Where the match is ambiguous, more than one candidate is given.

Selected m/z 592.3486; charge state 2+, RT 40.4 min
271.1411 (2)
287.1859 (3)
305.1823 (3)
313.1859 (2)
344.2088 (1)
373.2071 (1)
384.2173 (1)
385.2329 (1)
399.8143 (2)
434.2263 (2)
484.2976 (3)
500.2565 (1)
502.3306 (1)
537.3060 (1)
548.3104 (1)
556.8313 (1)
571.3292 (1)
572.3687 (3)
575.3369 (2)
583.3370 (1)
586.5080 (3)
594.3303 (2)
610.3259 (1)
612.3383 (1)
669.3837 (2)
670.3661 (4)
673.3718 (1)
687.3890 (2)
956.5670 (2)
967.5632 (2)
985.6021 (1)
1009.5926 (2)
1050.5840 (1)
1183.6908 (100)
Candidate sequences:
1. AQALLDAVRAR 0.99
Mods: none
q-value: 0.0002
Marked peaks: 1183.6908 precursor, 670.3661 y_6-NH3, 572.3687 y_5, 484.2976 y_4-NH3, 594.3303 b_6-H2O, 967.5632 y_9-NH3, 271.1411 b_3, 687.3890 y_6, 1009.5926 b_10, 669.3837 y_6-H2O, 612.3383 b_6, 556.8313 y_10++, 548.3104 y_10-NH3++, 583.3370 precursor-H2O++, 384.2173 b_4, 385.2329 y_3-NH3

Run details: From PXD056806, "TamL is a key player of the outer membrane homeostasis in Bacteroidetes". Sample organism: Flavobacterium johnsoniae. Conditions of this sample: medium: CYE medium. Enzymatic digestion was performed using trypsin. Acquisition was done on timsTOF Pro.